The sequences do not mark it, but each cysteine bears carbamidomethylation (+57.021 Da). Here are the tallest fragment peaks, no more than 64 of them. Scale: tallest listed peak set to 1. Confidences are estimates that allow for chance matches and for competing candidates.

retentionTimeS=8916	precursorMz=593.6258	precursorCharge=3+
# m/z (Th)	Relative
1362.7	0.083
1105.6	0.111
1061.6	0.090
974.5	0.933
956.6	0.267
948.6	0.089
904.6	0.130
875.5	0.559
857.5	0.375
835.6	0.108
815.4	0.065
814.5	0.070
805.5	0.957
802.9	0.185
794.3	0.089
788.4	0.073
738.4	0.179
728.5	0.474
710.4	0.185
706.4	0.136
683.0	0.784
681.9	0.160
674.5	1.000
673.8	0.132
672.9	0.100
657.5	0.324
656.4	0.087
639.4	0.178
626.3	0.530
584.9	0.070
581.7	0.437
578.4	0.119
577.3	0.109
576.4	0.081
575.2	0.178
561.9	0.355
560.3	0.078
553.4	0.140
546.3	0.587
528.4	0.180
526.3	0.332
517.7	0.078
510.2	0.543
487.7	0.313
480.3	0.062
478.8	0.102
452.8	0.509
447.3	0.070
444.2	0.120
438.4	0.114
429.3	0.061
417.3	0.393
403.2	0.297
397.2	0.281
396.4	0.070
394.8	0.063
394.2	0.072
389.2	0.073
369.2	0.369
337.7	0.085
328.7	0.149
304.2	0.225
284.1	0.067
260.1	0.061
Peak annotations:
- y2+, 304.2
- y3+, 417.3
- y4+, 546.3
- y5+, 674.5
- y5++, 337.7
- y6+, 805.5
- y6++, 403.2
- y7+, 904.6
- y7++, 452.8
- y8++, 526.3
- y9++, 561.9
- y10++, 626.3
- y11++, 683.0
- b5+, 528.4
- b6+, 657.5
- b7+, 728.5
- b8+, 875.5
- b8++, 438.4
- b9+, 974.5
- b9++, 487.7
- b10+, 1105.6
- b12+, 1362.7
- b12++, 681.9
- b13++, 738.4
- b14++, 802.9
- y5-H2O+, 656.4
- b3-H2O+, 284.1
- b4-H2O+, 397.2
- b6-H2O+, 639.4
- b7-H2O+, 710.4
- b8-H2O+, 857.5
- b8-H2O++, 429.3
- b9-H2O++, 478.8
- b12-H2O++, 672.9
Top hit: EGDILEAFVMQEIER (secure)
PTMs: none | Molecular formula: C77H123N19O27S | Precursor mass error: -0.0 ppm | Share of listed intensity explained: 73% | Cleavages seen: 11 of 14 | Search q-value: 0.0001 | Measured neutral mass: 1777.856 Da

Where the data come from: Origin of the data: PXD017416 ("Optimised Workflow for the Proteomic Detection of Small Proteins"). Sample origin: Bacillus subtilis subsp. subtilis str. 168. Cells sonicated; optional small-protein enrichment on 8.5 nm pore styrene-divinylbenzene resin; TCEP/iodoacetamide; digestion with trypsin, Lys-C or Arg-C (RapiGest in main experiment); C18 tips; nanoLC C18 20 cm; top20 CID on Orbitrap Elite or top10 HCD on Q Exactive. Sample conditions: strain: 168 trp+; material: cells; extract: trypsin digest; method: LTQ Orbitrap Elite, CID. Proteolysis was carried out with trypsin. Ions fragmented via CID. Expect fragment mass errors of up to 0.5 m/z.